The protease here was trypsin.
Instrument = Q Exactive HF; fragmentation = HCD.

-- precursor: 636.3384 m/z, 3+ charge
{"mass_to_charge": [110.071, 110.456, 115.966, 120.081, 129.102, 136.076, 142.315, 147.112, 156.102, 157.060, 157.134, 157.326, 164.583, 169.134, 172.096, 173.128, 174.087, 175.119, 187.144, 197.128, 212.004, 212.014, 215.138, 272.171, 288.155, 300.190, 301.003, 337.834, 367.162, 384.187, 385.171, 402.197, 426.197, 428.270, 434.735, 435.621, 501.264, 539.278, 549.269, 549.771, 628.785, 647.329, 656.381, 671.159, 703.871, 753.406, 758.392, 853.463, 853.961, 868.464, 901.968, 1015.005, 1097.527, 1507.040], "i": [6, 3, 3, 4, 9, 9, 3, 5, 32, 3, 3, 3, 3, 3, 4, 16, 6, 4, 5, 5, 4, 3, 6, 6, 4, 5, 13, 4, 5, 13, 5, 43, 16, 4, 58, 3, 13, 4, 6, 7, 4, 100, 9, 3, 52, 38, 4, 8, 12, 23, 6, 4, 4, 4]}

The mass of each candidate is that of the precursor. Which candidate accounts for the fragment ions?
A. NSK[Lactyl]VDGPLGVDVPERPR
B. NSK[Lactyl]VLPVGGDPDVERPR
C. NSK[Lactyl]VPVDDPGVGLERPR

B

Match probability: 90%
Peak annotations: [(175.12, "y1"), (272.17, "y2"), (428.27, "y3"), (656.38, "y5"), (868.46, "y7"), (434.74, "y7^2+"), (1097.53, "y10"), (549.27, "y10^2+"), (647.33, "y12^2+"), (703.87, "y13^2+"), (753.41, "y14^2+"), (853.46, "y15^2+"), (402.20, "b3"), (501.26, "b4"), (384.19, "b3-H2O"), (385.17, "b3-NH3"), (174.09, "a2"), (169.13, "int PV-CO"), (197.13, "int PV"), (288.16, "int SK[Lactyl]"), (300.19, "int K[Lactyl]V"), (426.20, "int PVGGD"), (549.77, "y10^2+ isotope"), (853.96, "y15^2+ isotope")]